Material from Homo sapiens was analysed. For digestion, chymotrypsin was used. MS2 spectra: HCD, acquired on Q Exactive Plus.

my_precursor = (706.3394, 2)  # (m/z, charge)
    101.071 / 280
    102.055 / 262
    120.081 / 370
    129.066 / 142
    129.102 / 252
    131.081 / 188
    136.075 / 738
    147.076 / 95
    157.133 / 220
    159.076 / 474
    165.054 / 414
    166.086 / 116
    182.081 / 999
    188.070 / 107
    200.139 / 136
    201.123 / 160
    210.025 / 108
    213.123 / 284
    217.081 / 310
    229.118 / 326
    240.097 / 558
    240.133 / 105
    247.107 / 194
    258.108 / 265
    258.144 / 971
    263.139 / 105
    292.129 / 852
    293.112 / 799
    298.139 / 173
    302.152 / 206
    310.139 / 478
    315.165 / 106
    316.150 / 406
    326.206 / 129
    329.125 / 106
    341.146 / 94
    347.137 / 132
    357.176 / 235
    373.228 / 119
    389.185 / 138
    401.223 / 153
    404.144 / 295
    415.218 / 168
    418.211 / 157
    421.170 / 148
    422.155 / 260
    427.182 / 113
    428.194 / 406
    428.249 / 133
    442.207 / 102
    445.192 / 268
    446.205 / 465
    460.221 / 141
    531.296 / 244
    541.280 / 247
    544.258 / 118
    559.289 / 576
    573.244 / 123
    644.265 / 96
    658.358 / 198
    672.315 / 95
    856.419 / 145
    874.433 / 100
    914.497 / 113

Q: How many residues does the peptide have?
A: It contains 13 residues.

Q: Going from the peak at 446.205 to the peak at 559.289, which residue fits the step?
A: The observed gap, 113.084, agrees with the residue mass of leucine or isoleucine (L/I), 113.084.

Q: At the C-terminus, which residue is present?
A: Y, that is, tyrosine.

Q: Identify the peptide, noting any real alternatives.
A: SAVMGIVSEVEQY (prob. 99%)

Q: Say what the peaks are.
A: imm Q = 101.071 | imm E = 102.055 | a2+ = 131.081 | imm Y = 136.075 | b2+ = 159.076 | y1+ = 182.081 | internal EV-CO = 201.123 | internal SE = 217.081 | internal EV = 229.118 | internal EQ-H2O = 240.097 | b3-H2O+ = 240.133 | internal EQ = 258.108 | b3+ = 258.144 | y2-H2O+ = 292.129 | y2-NH3+ = 293.112 | internal VSE-H2O = 298.139 | internal AVM = 302.152 | y2+ = 310.139 | internal VSE = 316.150 | internal VEQ = 357.176 | b4+ = 389.185 | internal VMGI = 401.223 | internal VSEV = 415.218 | a5+ = 418.211 | y3-H2O+ = 421.170 | y3-NH3+ = 422.155 | b5-H2O+ = 428.194 | internal SEVE = 445.192 | b5+ = 446.205 | a6+ = 531.296 | b6-H2O+ = 541.280 | b6+ = 559.289 | b7+ = 658.358 | b9-H2O+ = 856.419 | b9+ = 874.433